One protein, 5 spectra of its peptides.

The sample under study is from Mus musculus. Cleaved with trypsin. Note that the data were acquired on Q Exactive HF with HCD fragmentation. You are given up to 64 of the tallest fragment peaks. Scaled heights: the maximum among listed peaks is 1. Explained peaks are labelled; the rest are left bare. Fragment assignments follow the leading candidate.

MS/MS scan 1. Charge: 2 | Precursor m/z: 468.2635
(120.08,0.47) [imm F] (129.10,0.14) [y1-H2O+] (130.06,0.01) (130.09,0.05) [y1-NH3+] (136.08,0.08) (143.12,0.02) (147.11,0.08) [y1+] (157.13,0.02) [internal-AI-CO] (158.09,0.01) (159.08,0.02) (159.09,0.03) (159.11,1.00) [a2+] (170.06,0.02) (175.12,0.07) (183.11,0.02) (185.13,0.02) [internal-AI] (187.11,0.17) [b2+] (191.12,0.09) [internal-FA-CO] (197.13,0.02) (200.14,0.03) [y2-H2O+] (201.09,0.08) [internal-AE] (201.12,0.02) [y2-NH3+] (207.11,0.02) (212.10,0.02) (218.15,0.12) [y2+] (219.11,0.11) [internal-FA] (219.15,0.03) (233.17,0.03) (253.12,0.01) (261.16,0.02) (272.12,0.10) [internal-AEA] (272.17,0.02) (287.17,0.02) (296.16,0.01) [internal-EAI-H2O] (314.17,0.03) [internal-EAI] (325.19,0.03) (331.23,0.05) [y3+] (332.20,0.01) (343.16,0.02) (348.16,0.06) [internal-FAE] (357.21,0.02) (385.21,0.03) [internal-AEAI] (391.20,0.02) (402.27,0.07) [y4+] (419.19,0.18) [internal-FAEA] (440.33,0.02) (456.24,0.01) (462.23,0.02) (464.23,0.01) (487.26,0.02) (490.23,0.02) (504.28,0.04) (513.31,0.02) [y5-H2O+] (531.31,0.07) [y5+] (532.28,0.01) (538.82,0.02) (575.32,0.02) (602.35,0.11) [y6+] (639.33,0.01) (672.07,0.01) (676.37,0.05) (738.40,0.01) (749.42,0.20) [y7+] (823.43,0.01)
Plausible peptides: {"SVFAEAIAK": 0.99}

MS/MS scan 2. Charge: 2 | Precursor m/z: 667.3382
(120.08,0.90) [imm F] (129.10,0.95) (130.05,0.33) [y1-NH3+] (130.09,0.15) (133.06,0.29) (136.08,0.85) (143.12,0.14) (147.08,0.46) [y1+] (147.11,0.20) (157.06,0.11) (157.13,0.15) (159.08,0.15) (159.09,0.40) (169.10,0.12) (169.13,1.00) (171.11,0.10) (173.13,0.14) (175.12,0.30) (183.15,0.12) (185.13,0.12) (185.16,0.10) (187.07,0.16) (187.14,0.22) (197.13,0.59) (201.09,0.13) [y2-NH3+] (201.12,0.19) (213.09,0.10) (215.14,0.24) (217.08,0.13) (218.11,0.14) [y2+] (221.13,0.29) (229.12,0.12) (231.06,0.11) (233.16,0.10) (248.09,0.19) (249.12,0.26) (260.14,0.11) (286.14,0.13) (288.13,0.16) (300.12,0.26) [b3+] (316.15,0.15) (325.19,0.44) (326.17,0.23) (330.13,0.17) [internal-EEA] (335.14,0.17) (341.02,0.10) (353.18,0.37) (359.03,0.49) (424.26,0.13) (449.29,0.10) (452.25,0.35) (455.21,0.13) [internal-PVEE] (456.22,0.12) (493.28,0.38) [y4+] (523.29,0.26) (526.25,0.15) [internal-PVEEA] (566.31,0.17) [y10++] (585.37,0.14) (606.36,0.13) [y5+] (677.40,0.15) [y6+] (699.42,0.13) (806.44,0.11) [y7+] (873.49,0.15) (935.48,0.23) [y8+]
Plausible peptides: {"SDPVEEAIKFAQ": 0.99}

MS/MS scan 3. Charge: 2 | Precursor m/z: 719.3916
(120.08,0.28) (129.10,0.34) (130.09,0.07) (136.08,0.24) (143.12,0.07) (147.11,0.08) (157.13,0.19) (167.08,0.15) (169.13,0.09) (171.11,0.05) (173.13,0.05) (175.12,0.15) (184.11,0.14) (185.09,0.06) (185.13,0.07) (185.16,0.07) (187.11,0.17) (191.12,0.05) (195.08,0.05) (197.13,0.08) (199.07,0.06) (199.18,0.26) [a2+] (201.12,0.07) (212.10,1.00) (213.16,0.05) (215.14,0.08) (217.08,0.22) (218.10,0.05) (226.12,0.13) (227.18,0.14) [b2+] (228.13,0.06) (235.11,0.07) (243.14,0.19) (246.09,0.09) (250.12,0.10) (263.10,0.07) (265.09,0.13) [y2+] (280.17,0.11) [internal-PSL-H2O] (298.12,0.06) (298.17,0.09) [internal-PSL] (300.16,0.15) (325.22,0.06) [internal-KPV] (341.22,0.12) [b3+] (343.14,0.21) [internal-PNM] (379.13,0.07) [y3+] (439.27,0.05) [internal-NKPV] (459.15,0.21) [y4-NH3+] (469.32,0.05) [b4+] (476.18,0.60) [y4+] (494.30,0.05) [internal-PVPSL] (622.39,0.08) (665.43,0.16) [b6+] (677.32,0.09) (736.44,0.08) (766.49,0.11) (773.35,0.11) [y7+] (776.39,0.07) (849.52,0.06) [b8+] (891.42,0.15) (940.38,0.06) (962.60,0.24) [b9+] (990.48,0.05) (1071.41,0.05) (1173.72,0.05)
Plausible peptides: {"ILNKPVPSLPNMD": 0.99}

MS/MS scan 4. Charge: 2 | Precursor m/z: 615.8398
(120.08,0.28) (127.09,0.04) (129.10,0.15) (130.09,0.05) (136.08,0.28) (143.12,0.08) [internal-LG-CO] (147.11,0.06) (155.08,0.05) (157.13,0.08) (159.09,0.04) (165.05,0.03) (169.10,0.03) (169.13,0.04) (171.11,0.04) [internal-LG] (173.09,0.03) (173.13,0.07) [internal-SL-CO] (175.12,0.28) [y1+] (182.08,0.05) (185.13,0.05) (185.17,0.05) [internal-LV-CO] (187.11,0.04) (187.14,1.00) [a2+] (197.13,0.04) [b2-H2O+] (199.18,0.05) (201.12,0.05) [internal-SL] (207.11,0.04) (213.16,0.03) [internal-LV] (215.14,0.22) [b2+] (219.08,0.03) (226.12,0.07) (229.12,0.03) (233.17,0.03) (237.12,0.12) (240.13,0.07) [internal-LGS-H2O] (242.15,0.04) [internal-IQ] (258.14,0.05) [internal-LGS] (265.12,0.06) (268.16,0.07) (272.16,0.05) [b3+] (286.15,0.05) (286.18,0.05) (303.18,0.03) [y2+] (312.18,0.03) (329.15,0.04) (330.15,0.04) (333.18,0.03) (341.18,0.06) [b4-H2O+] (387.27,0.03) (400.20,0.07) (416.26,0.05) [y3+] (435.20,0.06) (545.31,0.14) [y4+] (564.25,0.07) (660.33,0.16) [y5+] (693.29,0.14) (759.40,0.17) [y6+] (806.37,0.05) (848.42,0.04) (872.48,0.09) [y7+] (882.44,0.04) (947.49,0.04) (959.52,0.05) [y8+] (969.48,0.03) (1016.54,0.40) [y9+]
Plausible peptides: {"TLGSLVDEIQR": 0.99}

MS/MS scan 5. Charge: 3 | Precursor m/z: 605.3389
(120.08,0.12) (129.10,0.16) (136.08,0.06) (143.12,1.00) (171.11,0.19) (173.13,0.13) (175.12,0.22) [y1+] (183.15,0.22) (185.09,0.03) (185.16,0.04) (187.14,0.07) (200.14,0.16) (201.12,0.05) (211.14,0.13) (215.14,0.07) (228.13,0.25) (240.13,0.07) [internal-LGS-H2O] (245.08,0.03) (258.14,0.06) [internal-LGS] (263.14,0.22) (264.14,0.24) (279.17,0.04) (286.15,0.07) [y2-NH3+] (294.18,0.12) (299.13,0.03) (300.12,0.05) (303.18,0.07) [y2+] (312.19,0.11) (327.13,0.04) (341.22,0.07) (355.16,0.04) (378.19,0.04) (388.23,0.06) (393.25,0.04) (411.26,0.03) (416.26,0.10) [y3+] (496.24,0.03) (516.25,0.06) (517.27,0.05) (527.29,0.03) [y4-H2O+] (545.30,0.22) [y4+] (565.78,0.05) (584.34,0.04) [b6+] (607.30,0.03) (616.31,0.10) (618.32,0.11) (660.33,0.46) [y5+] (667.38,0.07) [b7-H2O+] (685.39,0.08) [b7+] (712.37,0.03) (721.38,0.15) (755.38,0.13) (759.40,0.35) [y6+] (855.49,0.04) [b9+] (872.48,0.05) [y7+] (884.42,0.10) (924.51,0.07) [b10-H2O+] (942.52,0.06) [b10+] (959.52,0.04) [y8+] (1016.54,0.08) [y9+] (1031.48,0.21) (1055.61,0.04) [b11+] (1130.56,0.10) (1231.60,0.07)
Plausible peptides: {"KSPTGLTLGSLVDEIQR": 0.99}

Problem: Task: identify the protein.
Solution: Peroxisomal bifunctional enzyme (Ehhadh, Q9DBM2).

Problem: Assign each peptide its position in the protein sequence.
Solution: KSPTGLTLGSLVDEIQR (67-83), TLGSLVDEIQR (73-83), SDPVEEAIKFAQ (173-184), ILNKPVPSLPNMD (196-208), SVFAEAIAK (209-217).

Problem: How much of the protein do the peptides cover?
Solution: Residue count: 51 covered of 718 total (7%).